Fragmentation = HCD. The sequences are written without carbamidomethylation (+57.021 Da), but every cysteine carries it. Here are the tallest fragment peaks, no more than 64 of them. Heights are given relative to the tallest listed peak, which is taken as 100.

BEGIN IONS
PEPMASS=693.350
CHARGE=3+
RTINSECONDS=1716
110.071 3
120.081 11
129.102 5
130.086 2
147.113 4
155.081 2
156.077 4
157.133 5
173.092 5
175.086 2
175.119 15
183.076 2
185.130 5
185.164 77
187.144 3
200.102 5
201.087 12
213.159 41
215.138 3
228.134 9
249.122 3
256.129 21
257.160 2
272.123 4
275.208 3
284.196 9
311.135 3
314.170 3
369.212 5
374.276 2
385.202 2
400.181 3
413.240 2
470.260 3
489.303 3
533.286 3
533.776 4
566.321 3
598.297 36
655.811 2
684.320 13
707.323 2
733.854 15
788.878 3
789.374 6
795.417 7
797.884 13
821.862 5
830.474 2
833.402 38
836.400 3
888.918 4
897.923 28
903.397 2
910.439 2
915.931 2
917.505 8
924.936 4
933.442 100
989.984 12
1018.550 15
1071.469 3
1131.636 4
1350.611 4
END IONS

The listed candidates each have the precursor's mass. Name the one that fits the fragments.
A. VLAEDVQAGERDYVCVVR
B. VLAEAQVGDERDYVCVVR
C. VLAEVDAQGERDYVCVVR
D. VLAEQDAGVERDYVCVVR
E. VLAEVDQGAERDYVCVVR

The answer is B.

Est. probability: 99%
Peak identities: 175.12 (y1 +R), 533.29 (y4 +CVV), 795.42 (y6 +YV), 910.44 (y7 +D), 533.78 (y8++ +R), 598.30 (y9++ +E), 655.81 (y10++ +D), 684.32 (y11++ +G), 733.85 (y12++ +V), 797.88 (y13++ +Q), 833.40 (y14++ +A), 897.92 (y15++ +E), 933.44 (y16++ +A), 989.98 (y17++ +L), 213.16 (b2 +VL), 284.20 (b3 +A), 413.24 (b4 +E), 257.16 (y2-NH3), 1350.61 (y11-NH3), 788.88 (y13-H2O++), 789.37 (y13-NH3++), 888.92 (y15-H2O++), 924.94 (y16-NH3++), 185.16 (a2), 157.13 (int(LA-CO)), 173.09 (int(AE-CO)), 183.08 (int(AE-H2O)), 185.13 (int(LA)), 200.10 (int(AQ)), 201.09 (int(AE)), 228.13 (int(QV)), 272.12 (int(AEA)), 314.17 (int(LAE)), 400.18 (int(AEAQ))